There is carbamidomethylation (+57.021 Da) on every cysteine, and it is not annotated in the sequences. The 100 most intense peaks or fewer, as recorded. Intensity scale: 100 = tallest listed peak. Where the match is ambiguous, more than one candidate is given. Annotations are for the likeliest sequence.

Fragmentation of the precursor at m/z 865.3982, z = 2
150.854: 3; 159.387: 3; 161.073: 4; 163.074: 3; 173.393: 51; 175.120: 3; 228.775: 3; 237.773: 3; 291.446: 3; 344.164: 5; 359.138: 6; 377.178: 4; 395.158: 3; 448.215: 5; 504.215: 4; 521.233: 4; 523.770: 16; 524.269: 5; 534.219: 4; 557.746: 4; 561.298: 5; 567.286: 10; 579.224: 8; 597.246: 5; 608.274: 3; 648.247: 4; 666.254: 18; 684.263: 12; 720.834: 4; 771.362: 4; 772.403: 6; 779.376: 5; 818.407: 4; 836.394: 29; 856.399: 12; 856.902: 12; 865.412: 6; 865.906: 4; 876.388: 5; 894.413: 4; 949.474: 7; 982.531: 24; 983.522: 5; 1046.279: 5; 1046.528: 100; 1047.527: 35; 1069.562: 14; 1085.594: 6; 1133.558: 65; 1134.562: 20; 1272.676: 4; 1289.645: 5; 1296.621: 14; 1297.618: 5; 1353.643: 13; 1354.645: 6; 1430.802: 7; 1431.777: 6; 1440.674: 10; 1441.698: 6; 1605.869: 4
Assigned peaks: y1 +R at 175.120, y3 +SD at 377.178, y4 +A at 448.215, y5 +L at 561.298, y7 +AM(+15.99) at 779.376, y8 +G at 836.394, y9 +I at 949.474, y10 +P at 1046.528, y10 2+ at 523.770, y11 +S at 1133.558, y11 2+ at 567.286, y12 +Y at 1296.621, y14 2+ +SG at 720.834, y15 2+ +T at 771.362, b6 at 597.246, b7 +S at 684.263, b9 +PI at 894.413, b14 at 1353.643, b15 +S at 1440.674, y10-CH4SO at 982.531, y11-CH4SO at 1069.562, y13-CH4SO at 1289.645, b4-H2O at 359.138, b6-H2O at 579.224, b7-H2O at 666.254, b9-H2O at 876.388, a2 at 161.073, precursor-H2O 2+ at 856.399, SGYS internal at 395.158, y10 2+ isotope at 524.269, precursor-H2O 2+ isotope at 856.902, y10 isotope at 1047.527, y11 isotope at 1134.562, y12 isotope at 1297.618, b14 isotope at 1354.645
Leading candidate: GMTSGYSPIGAM(+15.99)LASDR 99%
Mods: oxidation on M12
Formula: C71H116N20O26S2
Monoisotopic mass: 1728.7811 Da
Mass error: +0.4 ppm
Share of listed intensity explained: 76%
Bond coverage: 13 of 16
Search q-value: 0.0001
Neutral mass: 1728.782 Da

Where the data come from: The material is from Ferrimicrobium acidiphilum DSM 19497. Conditions of this sample: run type: fraction series; strain: DSM 19497; material: cells; fraction: basic reverse phase fraction 12. The enzyme used for digestion was trypsin. Mass spectrometer: Orbitrap Fusion. Fragmentation method: HCD.